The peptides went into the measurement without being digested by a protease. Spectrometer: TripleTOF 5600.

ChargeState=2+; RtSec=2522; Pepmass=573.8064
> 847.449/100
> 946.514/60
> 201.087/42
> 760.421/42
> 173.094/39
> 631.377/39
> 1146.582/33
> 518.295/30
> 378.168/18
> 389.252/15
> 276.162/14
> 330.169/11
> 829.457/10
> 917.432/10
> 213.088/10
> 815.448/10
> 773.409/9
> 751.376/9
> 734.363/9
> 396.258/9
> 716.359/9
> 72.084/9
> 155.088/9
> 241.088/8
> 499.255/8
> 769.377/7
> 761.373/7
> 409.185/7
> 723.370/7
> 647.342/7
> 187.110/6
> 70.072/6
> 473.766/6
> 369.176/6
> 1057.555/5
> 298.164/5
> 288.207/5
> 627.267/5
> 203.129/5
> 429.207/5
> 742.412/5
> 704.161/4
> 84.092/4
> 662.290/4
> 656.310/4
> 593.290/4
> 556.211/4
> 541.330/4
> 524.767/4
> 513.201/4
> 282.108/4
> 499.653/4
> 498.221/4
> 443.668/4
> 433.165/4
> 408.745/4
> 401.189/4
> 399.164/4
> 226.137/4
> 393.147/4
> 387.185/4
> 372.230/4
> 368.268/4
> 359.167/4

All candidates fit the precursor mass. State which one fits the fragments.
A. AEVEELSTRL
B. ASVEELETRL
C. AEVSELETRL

The answer is AEVSELETRL, option C. Ion types: b and y; matched: 6 for A, 6 for B and 10 for C.

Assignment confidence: 0.99
Peak labels:
173.094  a2
201.087  b2
288.207  y2
330.169  int. SEL
369.176  b4-H2O
372.230  y3-NH3
387.185  b4
389.252  y3
473.766  y8^2
498.221  b5-H2O
499.255  b9-H2O^2
518.295  y4
631.377  y5
742.412  y6-H2O
760.421  y6
829.457  y7-H2O
847.449  y7
946.514  y8
1057.555  y9-H2O